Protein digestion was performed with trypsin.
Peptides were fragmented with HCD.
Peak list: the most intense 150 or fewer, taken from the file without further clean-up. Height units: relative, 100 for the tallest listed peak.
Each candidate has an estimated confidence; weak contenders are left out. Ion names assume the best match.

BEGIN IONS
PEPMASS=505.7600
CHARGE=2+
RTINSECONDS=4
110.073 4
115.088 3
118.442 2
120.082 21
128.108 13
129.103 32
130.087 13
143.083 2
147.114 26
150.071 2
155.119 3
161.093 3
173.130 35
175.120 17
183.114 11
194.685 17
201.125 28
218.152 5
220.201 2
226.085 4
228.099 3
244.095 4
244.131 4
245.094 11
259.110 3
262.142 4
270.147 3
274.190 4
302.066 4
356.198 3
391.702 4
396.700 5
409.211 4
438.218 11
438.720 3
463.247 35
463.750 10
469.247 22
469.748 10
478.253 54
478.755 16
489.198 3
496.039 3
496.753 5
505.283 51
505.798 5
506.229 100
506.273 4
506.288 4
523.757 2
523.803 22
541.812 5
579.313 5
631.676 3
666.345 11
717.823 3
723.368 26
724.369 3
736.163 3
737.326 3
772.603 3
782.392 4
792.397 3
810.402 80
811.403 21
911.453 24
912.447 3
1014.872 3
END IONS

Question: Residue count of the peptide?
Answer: 9 residues in total.

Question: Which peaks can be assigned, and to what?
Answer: y1 at 147.114, y2 at 262.142, y3 at 409.211, y6 at 723.368, y7 at 810.402, y8 at 911.453, b2 at 201.125, y1-H2O at 129.103, y1-NH3 at 130.087, y2-H2O at 244.131, y7-H2O at 792.397, y7-H2O++ at 396.700, b2-H2O at 183.114, b3-H2O at 270.147, a2 at 173.130, imm. F at 120.082, y6 isotope at 724.369, y7 isotope at 811.403

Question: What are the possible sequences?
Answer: VTSSINFN(+0.98)K 0.90

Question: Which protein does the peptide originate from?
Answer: Olfactory receptor 6Q1 (OR6Q1, Q8NGQ2), residues 268 to 276.

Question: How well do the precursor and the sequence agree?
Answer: m/z (calc) = 505.7613; error = -2.5 ppm.

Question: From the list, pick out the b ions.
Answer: b2.